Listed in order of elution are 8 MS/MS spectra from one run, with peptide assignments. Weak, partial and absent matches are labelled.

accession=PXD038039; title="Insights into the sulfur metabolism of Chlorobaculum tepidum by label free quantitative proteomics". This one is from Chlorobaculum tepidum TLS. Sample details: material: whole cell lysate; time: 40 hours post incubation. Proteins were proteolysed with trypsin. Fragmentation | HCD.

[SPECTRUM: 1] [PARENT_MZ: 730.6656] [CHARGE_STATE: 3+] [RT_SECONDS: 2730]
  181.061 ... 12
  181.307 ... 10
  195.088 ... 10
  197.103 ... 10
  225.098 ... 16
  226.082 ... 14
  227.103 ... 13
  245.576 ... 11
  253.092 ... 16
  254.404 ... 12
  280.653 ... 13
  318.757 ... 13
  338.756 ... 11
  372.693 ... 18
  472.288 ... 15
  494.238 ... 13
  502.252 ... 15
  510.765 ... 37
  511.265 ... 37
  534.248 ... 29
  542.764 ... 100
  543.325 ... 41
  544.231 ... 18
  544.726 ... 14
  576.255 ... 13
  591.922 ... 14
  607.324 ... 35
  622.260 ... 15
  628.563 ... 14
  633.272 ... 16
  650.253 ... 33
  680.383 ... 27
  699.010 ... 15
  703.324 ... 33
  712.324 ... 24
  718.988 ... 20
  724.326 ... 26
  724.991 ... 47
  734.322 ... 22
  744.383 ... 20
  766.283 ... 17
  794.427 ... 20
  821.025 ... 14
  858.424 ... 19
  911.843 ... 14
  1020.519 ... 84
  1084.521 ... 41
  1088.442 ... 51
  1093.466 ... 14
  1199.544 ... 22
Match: QNETGHVSHDPENHALM(+15.99)TR as its M+1 isotope, probability 90%
Modifications: oxidation on M17; Organism: Chlorobaculum tepidum; Observed mass: 2188.975 Da (M+1 peak)
Peaks accounted for: 195.09: GH internal, 225.10: b2-H2O, 226.08: b2-NH3, 227.10: PE internal, 253.09: HD internal, 372.69: y6²⁺, 472.29: y4-CH4SO, 494.24: y8²⁺, 510.77: y9-CH4SO²⁺, 511.27: y9-CH4SO²⁺ isotope, 534.25: y9-NH3²⁺, 542.76: y9²⁺, 543.33: y5-CH4SO, 544.23: b10-H2O²⁺, 544.73: b10-NH3²⁺, 607.32: y5, 650.25: b6-NH3, 680.38: y6-CH4SO, 703.32: y12-H2O²⁺, 712.32: y12²⁺, 724.33: prec-H2O³⁺, 744.38: y6, 794.43: y7-CH4SO, 858.42: y7, 1020.52: y9-CH4SO, 1084.52: y9, 1088.44: b10-NH3, 1199.54: y10

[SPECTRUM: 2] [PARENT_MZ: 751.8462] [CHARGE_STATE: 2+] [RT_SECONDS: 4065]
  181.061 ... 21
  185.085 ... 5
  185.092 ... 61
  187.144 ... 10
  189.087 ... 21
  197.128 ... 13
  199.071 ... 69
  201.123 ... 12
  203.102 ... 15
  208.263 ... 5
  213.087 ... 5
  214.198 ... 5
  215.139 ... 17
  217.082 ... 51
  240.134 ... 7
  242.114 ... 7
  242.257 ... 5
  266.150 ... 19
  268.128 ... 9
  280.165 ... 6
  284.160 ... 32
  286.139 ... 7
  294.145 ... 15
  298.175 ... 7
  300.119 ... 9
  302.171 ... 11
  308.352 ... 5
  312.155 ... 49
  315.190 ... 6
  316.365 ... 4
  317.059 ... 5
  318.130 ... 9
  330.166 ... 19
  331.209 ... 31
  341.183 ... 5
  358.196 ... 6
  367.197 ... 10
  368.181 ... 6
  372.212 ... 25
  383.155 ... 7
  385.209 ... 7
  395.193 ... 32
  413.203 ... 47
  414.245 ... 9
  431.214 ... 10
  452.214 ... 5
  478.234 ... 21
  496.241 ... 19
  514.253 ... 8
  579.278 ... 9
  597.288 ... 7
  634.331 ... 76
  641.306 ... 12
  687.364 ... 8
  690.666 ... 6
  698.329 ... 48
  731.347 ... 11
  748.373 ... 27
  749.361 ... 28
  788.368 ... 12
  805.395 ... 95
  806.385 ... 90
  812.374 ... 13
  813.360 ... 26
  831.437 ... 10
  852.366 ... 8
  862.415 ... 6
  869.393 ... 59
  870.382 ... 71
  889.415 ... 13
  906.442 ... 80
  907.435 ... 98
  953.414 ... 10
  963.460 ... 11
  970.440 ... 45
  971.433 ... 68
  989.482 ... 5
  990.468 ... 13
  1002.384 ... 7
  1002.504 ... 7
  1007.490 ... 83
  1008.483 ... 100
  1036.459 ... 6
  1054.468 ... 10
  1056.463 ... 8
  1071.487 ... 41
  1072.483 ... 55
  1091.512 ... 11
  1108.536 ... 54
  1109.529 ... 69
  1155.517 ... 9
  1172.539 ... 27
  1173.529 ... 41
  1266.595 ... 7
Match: ESLTTTGN(+0.98)GYM(+15.99)GVR, probability 75% or ESLTTTGNGYM(+15.99)GVR as its M+1 isotope, probability 15%
The 1 Da shift has two readings: isotope or deamidation.
Organism: Chlorobaculum tepidum; Observed mass: 1501.678 Da
Peaks accounted for, assuming the first: 189.09: a2, 199.07: b2-H2O, 217.08: b2, 302.17: a3, 312.16: b3-H2O, 330.17: b3, 331.21: y3, 413.20: b4-H2O, 414.25: y4-CH4SO, 431.21: b4, 514.25: b5-H2O, 634.33: y6-CH4SO, 641.31: y5, 698.33: y6, 749.36: y7-CH4SO, 806.39: y8-CH4SO, 813.36: y7, 870.38: y8, 907.44: y9-CH4SO, 953.41: y9-H2O, 971.43: y9, 1008.48: y10-CH4SO, 1054.47: y10-H2O, 1072.48: y10, 1109.53: y11-CH4SO, 1155.52: y11-H2O, 1173.53: y11

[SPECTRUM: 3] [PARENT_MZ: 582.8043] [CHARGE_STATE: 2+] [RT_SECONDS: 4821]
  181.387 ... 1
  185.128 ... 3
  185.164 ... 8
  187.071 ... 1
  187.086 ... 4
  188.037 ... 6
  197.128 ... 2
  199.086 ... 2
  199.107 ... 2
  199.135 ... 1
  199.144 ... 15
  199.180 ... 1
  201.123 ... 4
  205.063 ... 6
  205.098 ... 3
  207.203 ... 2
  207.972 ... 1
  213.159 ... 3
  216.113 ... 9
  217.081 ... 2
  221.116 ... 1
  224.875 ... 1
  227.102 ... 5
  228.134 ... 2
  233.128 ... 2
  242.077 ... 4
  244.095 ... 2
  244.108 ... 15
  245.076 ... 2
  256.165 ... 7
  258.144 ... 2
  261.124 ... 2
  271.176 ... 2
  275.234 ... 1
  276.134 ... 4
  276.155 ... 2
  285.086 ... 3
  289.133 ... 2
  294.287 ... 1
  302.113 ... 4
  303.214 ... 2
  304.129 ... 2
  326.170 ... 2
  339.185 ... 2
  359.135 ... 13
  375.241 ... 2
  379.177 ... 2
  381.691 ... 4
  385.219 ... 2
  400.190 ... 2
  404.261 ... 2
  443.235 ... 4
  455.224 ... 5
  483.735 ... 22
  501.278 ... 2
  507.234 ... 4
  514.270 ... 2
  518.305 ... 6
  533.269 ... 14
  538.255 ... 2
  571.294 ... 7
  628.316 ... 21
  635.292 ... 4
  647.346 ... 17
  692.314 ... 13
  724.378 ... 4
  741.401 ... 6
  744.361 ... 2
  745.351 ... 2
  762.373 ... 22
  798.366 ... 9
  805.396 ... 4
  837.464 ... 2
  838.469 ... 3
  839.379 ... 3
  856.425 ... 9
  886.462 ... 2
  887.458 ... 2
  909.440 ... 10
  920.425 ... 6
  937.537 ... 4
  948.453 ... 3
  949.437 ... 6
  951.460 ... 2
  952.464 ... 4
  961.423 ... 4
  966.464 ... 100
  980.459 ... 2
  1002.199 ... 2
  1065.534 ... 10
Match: VVGFDENTKR, probability 99%
Modifications: none; Organism: Chlorobaculum tepidum; Observed mass: 1163.594 Da
Peaks accounted for: 199.14: b2, 205.10: GF internal, 217.08: DE-CO internal, 244.10: EN internal, 245.08: DE internal, 256.17: b3, 303.21: y2, 381.69: y6²⁺, 385.22: b4-H2O, 404.26: y3, 455.22: y7²⁺, 483.74: y8²⁺, 501.28: y4-NH3, 518.31: y4, 533.27: y9²⁺, 647.35: y5, 744.36: y6-H2O, 745.35: y6-NH3, 762.37: y6, 909.44: y7, 948.45: y8-H2O, 949.44: y8-NH3, 966.46: y8, 1065.53: y9

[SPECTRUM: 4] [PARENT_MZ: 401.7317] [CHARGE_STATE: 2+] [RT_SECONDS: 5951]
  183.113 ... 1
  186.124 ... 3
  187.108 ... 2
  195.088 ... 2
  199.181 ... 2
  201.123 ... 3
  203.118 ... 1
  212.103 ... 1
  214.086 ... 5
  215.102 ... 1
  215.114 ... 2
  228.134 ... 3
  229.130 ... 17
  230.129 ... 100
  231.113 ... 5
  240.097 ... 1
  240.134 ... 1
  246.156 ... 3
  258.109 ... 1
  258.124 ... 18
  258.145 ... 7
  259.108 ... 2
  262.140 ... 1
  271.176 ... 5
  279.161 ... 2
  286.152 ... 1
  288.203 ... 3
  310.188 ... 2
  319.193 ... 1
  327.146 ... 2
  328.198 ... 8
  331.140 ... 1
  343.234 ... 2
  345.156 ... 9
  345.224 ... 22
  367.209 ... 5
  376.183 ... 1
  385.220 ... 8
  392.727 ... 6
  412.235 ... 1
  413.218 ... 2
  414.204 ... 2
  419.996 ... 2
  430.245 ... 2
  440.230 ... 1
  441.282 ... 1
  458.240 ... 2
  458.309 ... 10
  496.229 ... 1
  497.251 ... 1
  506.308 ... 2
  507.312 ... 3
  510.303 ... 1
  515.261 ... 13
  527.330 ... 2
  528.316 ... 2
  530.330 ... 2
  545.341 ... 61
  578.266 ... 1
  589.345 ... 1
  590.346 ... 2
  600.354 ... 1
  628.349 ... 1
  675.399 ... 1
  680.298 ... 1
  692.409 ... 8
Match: no peptide assigned
Observed mass: 801.449 Da

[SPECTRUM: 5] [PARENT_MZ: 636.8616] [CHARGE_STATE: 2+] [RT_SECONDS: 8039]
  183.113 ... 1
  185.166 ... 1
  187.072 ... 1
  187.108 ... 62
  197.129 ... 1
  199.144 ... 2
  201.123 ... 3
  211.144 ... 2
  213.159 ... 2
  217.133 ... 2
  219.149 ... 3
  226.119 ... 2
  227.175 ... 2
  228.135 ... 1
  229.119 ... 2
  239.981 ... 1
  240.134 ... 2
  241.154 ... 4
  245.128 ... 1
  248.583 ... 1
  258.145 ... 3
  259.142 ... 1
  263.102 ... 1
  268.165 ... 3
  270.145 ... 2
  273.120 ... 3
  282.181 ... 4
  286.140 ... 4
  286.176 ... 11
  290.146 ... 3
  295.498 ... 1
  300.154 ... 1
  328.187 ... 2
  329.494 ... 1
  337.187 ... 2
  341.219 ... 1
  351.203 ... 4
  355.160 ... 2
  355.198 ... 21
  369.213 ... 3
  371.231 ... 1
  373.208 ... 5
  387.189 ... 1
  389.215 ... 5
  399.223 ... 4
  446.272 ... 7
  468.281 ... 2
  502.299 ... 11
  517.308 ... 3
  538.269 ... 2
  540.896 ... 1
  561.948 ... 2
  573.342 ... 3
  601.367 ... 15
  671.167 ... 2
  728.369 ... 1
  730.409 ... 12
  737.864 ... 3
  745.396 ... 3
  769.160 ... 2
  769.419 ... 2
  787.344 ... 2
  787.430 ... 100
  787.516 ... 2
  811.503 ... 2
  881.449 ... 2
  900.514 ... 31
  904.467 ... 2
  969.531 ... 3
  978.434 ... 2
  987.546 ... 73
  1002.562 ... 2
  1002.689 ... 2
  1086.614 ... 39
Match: SVVSIGEVLVDR, probability 99%
Modifications: none; Organism: Chlorobaculum tepidum; Observed mass: 1271.709 Da
Peaks accounted for: 183.11: SI-H2O internal, 185.17: VL-CO internal, 187.07: GE internal, 187.11: b2, 199.14: VV internal, 201.12: SI internal, 213.16: VL internal, 229.12: EV internal, 240.13: SIG-H2O internal, 258.15: SIG internal, 268.17: b3-H2O, 273.12: y2-NH3, 286.14: GEV internal, 286.18: b3, 290.15: y2, 300.15: IGE internal, 328.19: LVD internal, 355.20: b4-H2O, 373.21: b4, 387.19: SIGE internal, 389.22: y3, 399.22: IGEV internal, 468.28: b5-H2O, 502.30: y4, 601.37: y5, 730.41: y6, 769.42: y7-H2O, 787.43: y7, 900.51: y8, 969.53: y9-H2O, 987.55: y9, 1086.61: y10

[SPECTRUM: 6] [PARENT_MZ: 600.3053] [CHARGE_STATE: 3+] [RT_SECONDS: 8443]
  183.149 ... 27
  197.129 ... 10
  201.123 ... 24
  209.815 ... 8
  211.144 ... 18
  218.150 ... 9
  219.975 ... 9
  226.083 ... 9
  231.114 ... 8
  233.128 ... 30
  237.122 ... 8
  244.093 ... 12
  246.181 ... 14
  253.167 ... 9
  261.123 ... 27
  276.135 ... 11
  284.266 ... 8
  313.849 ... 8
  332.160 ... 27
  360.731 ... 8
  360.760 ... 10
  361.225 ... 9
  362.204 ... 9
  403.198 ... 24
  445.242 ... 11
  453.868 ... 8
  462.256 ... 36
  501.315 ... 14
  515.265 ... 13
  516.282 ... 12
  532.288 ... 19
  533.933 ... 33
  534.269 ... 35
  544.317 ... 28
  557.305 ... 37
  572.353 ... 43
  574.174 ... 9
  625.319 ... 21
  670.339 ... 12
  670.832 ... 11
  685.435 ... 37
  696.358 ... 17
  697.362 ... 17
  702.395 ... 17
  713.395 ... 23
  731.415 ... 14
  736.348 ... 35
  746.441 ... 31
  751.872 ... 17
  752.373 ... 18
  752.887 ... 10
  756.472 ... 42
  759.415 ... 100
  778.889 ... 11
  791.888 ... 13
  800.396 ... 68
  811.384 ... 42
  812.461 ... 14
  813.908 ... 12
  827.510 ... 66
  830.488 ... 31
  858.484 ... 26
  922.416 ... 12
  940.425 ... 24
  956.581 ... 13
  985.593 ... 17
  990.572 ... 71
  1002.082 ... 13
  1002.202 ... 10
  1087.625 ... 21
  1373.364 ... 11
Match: FRLDLGGVEDAYSEVK as its M+1 isotope, probability 99%
Modifications: none; Organism: Chlorobaculum tepidum; Observed mass: 1797.894 Da (M+1 peak)
Peaks accounted for: 246.18: y2, 462.26: y4, 515.27: b4-NH3, 532.29: b4, 625.32: y5, 696.36: y6, 697.36: y6 isotope, 702.40: b6, 731.42: a7, 759.42: b7, 811.38: y7, 830.49: a8, 858.48: b8, 922.42: y8-H2O, 940.43: y8

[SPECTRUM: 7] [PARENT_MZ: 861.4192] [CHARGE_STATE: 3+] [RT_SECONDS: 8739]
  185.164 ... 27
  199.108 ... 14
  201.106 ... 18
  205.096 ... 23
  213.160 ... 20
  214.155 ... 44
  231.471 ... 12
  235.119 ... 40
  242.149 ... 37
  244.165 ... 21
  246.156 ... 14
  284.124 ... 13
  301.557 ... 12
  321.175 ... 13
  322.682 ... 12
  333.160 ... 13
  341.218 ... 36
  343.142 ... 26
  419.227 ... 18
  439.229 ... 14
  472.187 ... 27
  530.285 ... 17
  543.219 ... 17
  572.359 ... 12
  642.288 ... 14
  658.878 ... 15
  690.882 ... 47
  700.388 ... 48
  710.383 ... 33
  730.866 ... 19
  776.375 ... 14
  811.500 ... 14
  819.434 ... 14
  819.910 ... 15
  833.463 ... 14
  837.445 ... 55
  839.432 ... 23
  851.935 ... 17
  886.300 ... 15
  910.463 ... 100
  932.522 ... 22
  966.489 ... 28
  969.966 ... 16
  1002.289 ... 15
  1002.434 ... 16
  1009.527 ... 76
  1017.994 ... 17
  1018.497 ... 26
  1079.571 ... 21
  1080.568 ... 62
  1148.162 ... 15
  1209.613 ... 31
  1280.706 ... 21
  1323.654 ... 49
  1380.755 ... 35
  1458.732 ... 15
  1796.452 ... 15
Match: GFINDPHLNDTYDIEHGLFHAR as its M+1 isotope, probability 85%
Modifications: none; Organism: Chlorobaculum tepidum; Observed mass: 2581.236 Da (M+1 peak)
Peaks accounted for: 205.10: b2, 246.16: y2, 419.23: y7²⁺, 530.29: y4, 700.39: y6, 837.45: y7, 966.49: y8, 1017.99: y17²⁺, 1018.50: y17²⁺ isotope, 1079.57: y9, 1080.57: y9 isotope

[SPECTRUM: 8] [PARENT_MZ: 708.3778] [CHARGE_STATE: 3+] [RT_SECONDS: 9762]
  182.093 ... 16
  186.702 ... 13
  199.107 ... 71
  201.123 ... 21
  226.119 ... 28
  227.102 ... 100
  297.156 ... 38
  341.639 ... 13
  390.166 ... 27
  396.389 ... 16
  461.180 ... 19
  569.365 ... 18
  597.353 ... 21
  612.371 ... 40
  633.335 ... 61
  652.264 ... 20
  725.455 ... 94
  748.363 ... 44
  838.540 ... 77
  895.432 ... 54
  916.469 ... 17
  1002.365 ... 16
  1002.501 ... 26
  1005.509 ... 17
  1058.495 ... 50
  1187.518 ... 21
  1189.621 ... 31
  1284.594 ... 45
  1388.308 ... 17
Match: LGVKVDIIPEYFDGPNFAK as its M+1 isotope, probability 90%
Modifications: none; Organism: Chlorobaculum tepidum; Observed mass: 2122.112 Da (M+1 peak)
Peaks accounted for: 199.11: PE-CO internal, 201.12: y2-NH3, 227.10: PE internal, 390.17: PEY internal, 612.37: b6, 633.34: y6, 652.26: PEYFD internal, 725.46: b7, 748.36: y7, 838.54: b8, 895.43: y8, 1058.50: y9, 1284.59: y11